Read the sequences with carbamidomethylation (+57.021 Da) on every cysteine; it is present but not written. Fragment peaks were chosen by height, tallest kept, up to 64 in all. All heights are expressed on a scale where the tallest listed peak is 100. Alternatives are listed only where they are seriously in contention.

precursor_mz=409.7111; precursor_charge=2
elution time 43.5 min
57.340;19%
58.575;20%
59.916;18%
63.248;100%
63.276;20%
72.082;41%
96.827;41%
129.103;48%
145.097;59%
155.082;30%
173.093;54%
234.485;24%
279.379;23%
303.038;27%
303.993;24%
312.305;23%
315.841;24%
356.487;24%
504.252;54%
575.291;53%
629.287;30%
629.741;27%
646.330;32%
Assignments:
* 145.097 = a2
* 504.252 = y5
* 173.093 = b2
* 575.291 = y6
* 646.330 = y7
* 155.082 = b2-H2O
Candidate peptides:
1. ATAANASGR (80%)
2. something unlisted (20%)
Precursor neutral mass: 817.408 Da

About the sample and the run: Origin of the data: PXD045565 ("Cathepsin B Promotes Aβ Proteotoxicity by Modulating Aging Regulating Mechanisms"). Sample origin: Caenorhabditis elegans. Sample details: material: whole worm protein extract; extract: anti-Cy5 immunoprecipitation of probe-labelled proteins, gel band 20-70 kDa. Peptides were generated by digestion with trypsin. Instrument: Q Exactive (fragmentation by HCD).